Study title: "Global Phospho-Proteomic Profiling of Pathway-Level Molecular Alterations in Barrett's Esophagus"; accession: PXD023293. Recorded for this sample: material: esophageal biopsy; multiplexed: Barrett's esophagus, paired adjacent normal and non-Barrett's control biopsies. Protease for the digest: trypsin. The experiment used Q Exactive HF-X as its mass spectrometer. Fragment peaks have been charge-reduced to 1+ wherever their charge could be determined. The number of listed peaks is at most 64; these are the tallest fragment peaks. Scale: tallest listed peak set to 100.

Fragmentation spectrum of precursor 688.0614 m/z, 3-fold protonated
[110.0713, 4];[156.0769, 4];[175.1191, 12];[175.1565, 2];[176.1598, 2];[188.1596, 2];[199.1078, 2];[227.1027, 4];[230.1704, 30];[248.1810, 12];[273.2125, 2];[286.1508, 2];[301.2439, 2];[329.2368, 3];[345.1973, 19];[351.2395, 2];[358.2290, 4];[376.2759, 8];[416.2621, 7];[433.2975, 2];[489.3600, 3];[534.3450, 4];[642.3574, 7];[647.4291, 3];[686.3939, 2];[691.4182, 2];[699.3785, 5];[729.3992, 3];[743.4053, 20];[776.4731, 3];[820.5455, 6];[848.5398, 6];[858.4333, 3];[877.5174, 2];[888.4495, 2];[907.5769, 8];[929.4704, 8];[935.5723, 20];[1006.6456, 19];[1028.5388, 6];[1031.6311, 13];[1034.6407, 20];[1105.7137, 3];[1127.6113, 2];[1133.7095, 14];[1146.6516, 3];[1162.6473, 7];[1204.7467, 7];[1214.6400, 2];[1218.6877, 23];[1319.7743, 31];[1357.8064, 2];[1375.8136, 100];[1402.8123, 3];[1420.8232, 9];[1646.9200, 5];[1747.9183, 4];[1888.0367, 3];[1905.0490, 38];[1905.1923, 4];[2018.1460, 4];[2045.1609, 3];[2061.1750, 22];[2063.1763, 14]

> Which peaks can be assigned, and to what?
y1: 175.1191
cleaved tag: 230.1704
y2-NH3: 286.1508
b3++: 351.2395
y3: 416.2621
y5: 642.3574
y6: 743.4053
a4: 820.5455
b4: 848.5398
y7: 858.4333
a5: 907.5769
y8: 929.4704
b5: 935.5723
a6: 1006.6456
y9: 1028.5388
b6: 1034.6407
a7: 1105.7137
y10: 1127.6113
b7: 1133.7095
b8: 1204.7467
y11: 1214.6400
b9: 1319.7743
b10-H2O: 1402.8123
b10: 1420.8232
b12: 1646.9200

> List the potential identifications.
(tmt)-GK(tmt)GFSVVADTPELQR
Confidence: 99%

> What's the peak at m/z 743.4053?
At m/z 743.4053 the ion is y6, which denotes the last 6 residues (TPELQR), charge 1+.

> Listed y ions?
y1, y3, y5, y6, y7, y8, y9, y10 and y11.